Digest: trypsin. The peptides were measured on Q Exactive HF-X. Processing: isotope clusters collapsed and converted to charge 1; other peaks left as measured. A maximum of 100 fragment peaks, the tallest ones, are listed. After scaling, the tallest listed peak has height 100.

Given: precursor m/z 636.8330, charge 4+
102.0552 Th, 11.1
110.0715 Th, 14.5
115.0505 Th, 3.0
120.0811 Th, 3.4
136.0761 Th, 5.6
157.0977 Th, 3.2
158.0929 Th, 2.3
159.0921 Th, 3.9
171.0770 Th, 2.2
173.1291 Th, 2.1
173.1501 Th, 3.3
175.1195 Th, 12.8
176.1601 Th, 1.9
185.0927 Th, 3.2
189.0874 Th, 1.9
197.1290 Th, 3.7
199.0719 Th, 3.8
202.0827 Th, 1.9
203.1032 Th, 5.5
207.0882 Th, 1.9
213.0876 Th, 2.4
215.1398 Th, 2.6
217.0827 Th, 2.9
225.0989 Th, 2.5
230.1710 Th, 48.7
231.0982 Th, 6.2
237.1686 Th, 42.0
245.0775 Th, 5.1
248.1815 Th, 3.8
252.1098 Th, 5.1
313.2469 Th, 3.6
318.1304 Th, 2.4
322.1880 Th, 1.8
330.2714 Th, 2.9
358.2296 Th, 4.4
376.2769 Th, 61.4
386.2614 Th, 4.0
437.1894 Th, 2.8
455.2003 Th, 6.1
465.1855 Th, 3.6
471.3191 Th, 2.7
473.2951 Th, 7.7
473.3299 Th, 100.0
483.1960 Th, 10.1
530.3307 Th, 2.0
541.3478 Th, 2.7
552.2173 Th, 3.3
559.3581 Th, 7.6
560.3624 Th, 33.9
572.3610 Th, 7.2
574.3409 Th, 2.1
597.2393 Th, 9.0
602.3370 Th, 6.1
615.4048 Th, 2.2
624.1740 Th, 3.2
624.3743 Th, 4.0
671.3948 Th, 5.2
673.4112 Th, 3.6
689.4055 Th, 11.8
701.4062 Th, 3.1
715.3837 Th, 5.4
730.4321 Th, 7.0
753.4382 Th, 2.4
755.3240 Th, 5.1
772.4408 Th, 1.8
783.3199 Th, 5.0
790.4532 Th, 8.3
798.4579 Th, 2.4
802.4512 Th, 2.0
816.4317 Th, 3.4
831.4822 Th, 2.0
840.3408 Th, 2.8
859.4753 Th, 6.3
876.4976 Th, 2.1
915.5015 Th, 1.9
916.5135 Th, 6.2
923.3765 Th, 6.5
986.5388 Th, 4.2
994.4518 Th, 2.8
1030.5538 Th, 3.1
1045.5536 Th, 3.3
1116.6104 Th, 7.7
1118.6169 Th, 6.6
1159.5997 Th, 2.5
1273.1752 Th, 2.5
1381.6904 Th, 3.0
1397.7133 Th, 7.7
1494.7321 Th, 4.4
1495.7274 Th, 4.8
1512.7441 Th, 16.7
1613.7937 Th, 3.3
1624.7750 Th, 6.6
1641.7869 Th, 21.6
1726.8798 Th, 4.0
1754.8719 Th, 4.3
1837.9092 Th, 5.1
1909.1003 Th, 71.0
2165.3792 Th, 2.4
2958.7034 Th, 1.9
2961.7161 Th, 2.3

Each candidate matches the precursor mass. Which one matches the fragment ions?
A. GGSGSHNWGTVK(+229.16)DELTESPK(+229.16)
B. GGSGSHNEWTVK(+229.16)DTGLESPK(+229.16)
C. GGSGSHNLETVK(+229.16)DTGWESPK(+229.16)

A. Compare the matched b and y ions: 16 for A, 9 for B and 9 for C.

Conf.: 0.99
Annotated peaks:
473.3299 → y2
376.2769 → y1
230.1710 → cleaved tag
237.1686 → y2²⁺
560.3624 → y3
1641.7869 → b14
1512.7441 → b13
110.0715 → imm(H)
689.4055 → y4
102.0552 → imm(E)
483.1960 → b6
597.2393 → b7
790.4532 → y5
473.2951 → internal-K(+229.16)D
1397.7133 → b12
572.3610 → internal-VK(+229.16)D
923.3765 → b10-H2O
231.0982 → internal-TE
455.2003 → a6
602.3370 → internal-K(+229.16)DE
203.1032 → internal-TE-CO
671.3948 → y4-H2O
252.1098 → internal-HN
245.0775 → internal-DE
1837.9092 → b16-H2O
755.3240 → a8
783.3199 → b8
1495.7274 → b13-NH3
1494.7321 → b13-H2O
1754.8719 → b15
1726.8798 → a15
159.0921 → imm(W)
199.0719 → internal-ES-H2O
197.1290 → internal-LT-H2O
465.1855 → b6-H2O
673.4112 → internal-TVK(+229.16)D
1613.7937 → a14
157.0977 → internal-SP-CO
185.0927 → internal-SP
701.4062 → internal-VK(+229.16)DE
115.0505 → b2
217.0827 → internal-ES
840.3408 → b9
215.1398 → internal-LT
225.0989 → internal-SH
318.1304 → internal-TES
213.0876 → internal-TE-H2O
615.4048 → internal-GTVK(+229.16)
202.0827 → b3
189.0874 → internal-ES-CO
207.0882 → internal-SH-H2O
772.4408 → y5-H2O